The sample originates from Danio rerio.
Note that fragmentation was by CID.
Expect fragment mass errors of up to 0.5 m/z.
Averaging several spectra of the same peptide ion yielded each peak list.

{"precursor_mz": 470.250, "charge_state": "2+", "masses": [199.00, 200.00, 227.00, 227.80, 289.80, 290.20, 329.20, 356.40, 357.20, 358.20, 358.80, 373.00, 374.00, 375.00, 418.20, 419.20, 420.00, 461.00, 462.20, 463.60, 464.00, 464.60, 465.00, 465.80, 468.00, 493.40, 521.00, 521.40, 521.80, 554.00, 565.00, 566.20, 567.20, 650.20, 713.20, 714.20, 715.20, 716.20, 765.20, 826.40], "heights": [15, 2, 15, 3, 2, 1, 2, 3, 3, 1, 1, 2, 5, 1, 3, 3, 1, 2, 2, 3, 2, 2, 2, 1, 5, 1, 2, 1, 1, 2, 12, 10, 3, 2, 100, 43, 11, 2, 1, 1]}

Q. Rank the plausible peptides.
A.
1. IIFFEDR (99%)

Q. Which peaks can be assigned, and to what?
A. y5+ 713.20; b2+ 227.00; b3+ 374.00; a2+ 199.00; b3+ M+1 375.00; y5+ M+1 714.20

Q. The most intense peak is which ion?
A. The peak at m/z 713.20 belongs to y5+, i.e. the last 5 residues (FFEDR), charge 1+.

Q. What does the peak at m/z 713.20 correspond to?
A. m/z 713.20 = y5+; the last 5 residues (FFEDR), charge 1+.

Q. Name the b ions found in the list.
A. b2 and b3.